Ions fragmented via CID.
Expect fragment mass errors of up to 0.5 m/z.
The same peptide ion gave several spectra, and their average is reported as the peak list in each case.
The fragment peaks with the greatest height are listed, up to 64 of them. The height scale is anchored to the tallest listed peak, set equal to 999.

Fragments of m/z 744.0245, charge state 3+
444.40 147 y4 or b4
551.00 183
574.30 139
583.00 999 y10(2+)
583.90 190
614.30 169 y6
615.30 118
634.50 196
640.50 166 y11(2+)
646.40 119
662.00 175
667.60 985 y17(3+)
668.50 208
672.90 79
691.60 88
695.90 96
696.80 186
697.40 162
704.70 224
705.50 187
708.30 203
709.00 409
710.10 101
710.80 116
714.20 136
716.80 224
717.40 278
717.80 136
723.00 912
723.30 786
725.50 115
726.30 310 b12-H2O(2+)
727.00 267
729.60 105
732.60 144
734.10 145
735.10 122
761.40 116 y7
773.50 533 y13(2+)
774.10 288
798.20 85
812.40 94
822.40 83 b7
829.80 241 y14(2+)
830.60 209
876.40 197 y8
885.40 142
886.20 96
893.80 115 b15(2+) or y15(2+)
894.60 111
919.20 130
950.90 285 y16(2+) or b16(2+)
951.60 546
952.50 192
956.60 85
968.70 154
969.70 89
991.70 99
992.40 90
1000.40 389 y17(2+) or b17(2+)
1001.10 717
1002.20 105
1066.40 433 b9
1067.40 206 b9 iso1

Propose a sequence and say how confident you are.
{"TEVNQIHEDC[Carbamidomethyl]KDM[Oxidation]GLLVGR": "99%"}